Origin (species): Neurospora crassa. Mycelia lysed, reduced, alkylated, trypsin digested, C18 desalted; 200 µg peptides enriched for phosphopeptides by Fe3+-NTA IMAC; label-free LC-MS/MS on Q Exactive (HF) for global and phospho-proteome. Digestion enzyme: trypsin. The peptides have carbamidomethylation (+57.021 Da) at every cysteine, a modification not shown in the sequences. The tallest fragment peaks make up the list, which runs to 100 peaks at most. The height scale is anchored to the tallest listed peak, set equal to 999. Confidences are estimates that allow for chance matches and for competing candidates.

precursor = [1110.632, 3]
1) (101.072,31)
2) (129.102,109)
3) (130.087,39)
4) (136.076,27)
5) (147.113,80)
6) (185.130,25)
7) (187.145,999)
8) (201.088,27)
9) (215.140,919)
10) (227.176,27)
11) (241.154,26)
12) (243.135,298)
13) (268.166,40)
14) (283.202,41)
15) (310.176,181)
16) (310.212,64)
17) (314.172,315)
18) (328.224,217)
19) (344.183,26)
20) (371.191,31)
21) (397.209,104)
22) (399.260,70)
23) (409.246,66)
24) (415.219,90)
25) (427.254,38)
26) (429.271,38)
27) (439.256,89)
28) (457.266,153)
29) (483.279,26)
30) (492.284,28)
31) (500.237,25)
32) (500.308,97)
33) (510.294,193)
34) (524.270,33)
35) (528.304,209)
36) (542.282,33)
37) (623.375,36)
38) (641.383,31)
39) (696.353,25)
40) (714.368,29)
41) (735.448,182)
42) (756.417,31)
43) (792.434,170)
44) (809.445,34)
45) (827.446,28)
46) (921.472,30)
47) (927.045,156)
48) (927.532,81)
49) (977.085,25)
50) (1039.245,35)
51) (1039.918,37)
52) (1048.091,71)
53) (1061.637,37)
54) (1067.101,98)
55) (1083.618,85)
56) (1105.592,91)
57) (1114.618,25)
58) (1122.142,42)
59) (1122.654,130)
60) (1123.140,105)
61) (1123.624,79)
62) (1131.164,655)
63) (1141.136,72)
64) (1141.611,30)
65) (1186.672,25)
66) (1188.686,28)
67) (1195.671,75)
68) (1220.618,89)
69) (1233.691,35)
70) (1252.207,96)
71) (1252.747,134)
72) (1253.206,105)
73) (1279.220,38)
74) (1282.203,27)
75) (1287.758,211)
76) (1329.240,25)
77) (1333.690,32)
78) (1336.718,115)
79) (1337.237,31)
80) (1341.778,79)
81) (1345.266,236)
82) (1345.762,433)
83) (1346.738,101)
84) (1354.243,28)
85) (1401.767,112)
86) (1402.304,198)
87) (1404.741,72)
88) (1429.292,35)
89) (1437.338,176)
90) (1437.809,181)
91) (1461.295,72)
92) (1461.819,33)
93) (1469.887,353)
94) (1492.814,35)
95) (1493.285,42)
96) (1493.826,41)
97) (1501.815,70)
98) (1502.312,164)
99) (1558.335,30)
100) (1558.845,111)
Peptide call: TLLEAIDAIEPPKRPTDKPLRLPLQDVYK (prob. 0.99)
Chemical formula: C152H253N39O44 | Theoretical neutral mass: 3328.8759 Da | Explained intensity: 66% | Cleavages seen: 15 of 28 | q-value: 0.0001 | Protein match: Elongation factor 1-alpha (tef-1, Q01372) | Position in protein: 226-254
Assignments: 147.113 is y1; 310.176 is y2; 409.246 is y3; 524.270 is y4; 1341.778 is y11; 1469.887 is y12; 735.448 is y12 2+; 1131.164 is y19 2+; 1195.671 is y20 2+; 1252.207 is y21 2+; 1287.758 is y22 2+; 1345.266 is y23 2+; 1437.338 is y25 2+; 215.140 is b2; 328.224 is b3; 457.266 is b4; 528.304 is b5; 641.383 is b6; 756.417 is b7; 827.446 is b8; 129.102 is y1-H2O; 130.087 is y1-NH3; 1114.618 is y9-NH3; 1122.142 is y19-H2O 2+; 1122.654 is y19-NH3 2+; 1186.672 is y20-H2O 2+; 1279.220 is y22-NH3 2+; 1492.814 is y26-H2O 2+; 310.212 is b3-H2O; 439.256 is b4-H2O; 510.294 is b5-H2O; 623.375 is b6-H2O; 809.445 is b8-H2O; 187.145 is a2; 429.271 is a4; 500.308 is a5; 185.130 is AI internal; 201.088 is EA internal; 227.176 is LL internal; 243.135 is LE internal; 314.172 is LEA internal; 371.191 is AIDA internal; 427.254 is LLEA internal; 101.072 is Q immonium; 136.076 is Y immonium; 1345.762 is y23 2+ isotope